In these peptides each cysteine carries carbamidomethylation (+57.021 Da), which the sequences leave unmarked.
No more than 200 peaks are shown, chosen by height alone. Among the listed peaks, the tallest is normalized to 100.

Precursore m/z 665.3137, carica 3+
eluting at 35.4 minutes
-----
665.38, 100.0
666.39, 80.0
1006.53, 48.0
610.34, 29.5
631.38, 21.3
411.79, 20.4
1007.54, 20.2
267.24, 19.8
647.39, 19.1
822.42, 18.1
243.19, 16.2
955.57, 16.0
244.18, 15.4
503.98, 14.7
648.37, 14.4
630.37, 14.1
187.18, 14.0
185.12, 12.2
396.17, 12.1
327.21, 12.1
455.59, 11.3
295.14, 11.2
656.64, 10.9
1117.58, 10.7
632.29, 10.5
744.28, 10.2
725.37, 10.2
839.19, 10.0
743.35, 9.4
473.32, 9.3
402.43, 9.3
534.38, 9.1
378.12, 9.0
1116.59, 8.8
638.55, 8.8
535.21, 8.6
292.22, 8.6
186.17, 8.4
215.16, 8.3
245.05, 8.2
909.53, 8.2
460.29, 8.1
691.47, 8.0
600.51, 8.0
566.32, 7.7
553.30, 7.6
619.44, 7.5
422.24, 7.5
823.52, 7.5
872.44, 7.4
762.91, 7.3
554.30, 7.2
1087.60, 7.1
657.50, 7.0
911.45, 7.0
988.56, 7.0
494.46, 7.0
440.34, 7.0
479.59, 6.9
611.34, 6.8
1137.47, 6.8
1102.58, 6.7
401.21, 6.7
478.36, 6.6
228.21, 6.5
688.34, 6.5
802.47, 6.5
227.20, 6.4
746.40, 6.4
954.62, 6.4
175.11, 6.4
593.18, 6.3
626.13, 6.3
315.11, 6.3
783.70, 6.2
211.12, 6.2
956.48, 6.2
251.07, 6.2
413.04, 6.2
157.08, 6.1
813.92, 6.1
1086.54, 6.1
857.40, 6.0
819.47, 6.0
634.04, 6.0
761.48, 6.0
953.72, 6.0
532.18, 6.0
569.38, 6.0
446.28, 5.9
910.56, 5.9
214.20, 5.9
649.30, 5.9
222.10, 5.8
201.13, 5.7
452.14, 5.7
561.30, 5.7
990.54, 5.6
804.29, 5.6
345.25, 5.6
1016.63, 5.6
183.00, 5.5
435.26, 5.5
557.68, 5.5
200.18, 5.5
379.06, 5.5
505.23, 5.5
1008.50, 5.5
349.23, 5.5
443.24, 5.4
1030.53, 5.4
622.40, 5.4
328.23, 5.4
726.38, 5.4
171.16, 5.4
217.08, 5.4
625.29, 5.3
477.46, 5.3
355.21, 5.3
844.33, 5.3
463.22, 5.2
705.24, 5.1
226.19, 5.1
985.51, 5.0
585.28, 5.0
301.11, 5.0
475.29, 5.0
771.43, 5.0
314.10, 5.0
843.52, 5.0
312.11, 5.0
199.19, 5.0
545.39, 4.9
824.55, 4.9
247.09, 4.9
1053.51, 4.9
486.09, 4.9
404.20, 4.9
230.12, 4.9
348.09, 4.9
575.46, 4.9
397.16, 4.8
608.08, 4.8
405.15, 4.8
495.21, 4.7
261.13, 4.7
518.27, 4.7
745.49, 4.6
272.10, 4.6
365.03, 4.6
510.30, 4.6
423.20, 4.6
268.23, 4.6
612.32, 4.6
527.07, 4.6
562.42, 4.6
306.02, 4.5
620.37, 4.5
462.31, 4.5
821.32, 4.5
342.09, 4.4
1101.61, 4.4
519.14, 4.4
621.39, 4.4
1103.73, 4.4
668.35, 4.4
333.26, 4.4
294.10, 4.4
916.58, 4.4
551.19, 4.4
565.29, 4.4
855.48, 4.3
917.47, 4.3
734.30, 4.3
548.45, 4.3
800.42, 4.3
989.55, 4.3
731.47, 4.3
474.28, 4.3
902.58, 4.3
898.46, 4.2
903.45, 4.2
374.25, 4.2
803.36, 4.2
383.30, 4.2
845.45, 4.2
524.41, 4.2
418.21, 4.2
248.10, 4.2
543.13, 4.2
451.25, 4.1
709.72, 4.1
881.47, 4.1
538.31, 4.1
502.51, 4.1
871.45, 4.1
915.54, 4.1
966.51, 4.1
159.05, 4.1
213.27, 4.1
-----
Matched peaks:
175.11,y1 +R
345.25,y3 +GL
473.32,y5 +AG
610.34,y6 +H
725.37,y7 +N[+0.9840]
822.42,y8 +P
411.79,y8++
909.53,y9 +S
1006.53,y10 +P
503.98,y10++
1137.47,y11 +M
743.35,y15++
295.14,b2 +MY
396.17,b3 +T
566.32,b5 +LG
857.40,b8 +SGF
761.48,b14++
267.24,a2
327.21,y3-H2O or b6++
611.34,y6 M+1
726.38,y7 M+1
823.52,y8 M+1
1007.54,y10 M+1
Best match: MYTLGSGFMPSPN[+0.9840]HAGGLR
Confidence in the match: 98%
Modified residues: deamidation on N13
Chemical formula: C87H132N24O26S2
Theoretical neutral mass: 1992.9186 Da
Share of listed intensity explained: 19%
Backbone bonds with an ion: 13 of 18
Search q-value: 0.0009
Measured neutral mass: 1992.919 Da

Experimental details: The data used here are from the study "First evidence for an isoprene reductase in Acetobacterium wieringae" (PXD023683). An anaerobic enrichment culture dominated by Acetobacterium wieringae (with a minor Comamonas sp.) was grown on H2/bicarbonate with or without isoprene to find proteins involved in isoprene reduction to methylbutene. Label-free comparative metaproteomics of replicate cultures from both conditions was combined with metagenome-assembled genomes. Proteolytic enzyme: trypsin. Which instrument and fragmentation? Orbitrap Fusion Lumos and HCD. MS2 resolution: low (0.5 m/z tolerance).